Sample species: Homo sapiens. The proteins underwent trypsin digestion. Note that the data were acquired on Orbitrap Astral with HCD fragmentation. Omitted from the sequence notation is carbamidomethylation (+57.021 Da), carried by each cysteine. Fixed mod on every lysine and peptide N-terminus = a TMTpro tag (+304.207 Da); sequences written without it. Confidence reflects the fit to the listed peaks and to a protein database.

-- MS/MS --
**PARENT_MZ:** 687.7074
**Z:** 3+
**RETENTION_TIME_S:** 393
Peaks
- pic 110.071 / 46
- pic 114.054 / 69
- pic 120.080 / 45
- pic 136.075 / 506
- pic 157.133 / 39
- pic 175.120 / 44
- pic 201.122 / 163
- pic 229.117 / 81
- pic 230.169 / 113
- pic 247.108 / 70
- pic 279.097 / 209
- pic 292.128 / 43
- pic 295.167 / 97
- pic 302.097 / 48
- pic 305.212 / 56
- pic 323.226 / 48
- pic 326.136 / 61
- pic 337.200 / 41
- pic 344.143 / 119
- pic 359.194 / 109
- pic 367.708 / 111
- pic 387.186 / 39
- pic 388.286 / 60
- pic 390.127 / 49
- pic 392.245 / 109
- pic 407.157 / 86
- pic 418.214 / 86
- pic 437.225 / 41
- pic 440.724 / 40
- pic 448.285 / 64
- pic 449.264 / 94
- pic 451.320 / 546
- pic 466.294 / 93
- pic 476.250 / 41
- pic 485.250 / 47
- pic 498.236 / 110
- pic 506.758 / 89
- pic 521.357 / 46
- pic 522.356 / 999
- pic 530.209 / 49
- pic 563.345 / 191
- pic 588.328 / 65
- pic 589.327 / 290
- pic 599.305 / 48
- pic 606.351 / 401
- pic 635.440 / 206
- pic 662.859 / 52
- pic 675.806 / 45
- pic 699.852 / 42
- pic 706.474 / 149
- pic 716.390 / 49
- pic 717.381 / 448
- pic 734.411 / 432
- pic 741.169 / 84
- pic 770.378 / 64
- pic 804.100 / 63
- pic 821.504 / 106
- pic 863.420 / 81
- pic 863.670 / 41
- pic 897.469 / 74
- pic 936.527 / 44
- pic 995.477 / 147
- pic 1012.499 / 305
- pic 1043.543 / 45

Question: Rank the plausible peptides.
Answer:
1. SGR(cit)QYDIDDAIAK [0.90]

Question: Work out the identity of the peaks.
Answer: [(136.075, "immonium Y"), (201.122, "int(DI-CO)"), (229.117, "int(DI)"), (279.097, "int(YD)"), (292.128, "int(QY)"), (295.167, "b3-NH3 2+"), (302.097, "int(DDA)"), (305.212, "whole tag"), (344.143, "int(DID)"), (359.194, "b4-NH3 2+"), (367.708, "b4 2+"), (392.245, "b1"), (407.157, "int(QYD)"), (440.724, "b5-NH3 2+"), (449.264, "b2"), (451.320, "y1"), (498.236, "b6-NH3 2+"), (506.758, "b6 2+"), (522.356, "y2"), (589.327, "b3-NH3"), (606.351, "b3"), (635.440, "y3"), (706.474, "y4"), (716.390, "b4-H2O"), (717.381, "b4-NH3"), (734.411, "b4"), (770.378, "b11 2+"), (821.504, "y5"), (897.469, "b5"), (936.527, "y6"), (995.477, "b6-NH3"), (1012.499, "b6")]

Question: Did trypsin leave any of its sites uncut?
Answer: Missed cleavages: none.